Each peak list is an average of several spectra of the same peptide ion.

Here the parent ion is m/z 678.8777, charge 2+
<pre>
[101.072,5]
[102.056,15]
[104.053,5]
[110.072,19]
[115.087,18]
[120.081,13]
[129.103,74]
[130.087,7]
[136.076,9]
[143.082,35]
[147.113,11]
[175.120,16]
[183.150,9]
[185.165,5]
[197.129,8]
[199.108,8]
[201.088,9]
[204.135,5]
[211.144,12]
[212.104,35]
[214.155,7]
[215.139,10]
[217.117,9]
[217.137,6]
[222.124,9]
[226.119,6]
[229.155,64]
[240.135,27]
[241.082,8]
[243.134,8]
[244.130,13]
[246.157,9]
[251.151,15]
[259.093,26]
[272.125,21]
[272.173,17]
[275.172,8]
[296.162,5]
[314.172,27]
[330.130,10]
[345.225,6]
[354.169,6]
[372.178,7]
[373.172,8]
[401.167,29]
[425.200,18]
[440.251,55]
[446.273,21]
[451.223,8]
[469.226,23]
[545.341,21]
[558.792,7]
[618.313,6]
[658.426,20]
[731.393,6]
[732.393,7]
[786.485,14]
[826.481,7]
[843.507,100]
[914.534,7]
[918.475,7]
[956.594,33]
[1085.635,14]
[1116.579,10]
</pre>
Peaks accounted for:
- 175.120: y1 +R
- 246.157: y2 +A
- 345.225: y3 +V
- 446.273: y4 +T
- 545.341: y5 +V
- 658.426: y6 +L
- 786.485: y7 +Q
- 843.507: y8 +G
- 956.594: y9 +I
- 1085.635: y10 +E
- 143.082: b2 +AA
- 272.125: b3 +E
- 401.167: b4 +E
- 826.481: y8-NH3
- 115.087: a2
- 244.130: a3
- 373.172: a4
- 330.130: int AEE
- 354.169: int EEI-H2O
- 372.178: int EEI
- 101.072: Imm-Q
- 102.056: Imm-E
Peptide call: AAEEIGQLVTVAR (0.99)
Modifications: none
Chemical formula: C58H101N17O20
Bond coverage: 11 of 12
Residues the ladder does not order: none

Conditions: The sample is from Escherichia coli. Method used for fragmentation: HCD.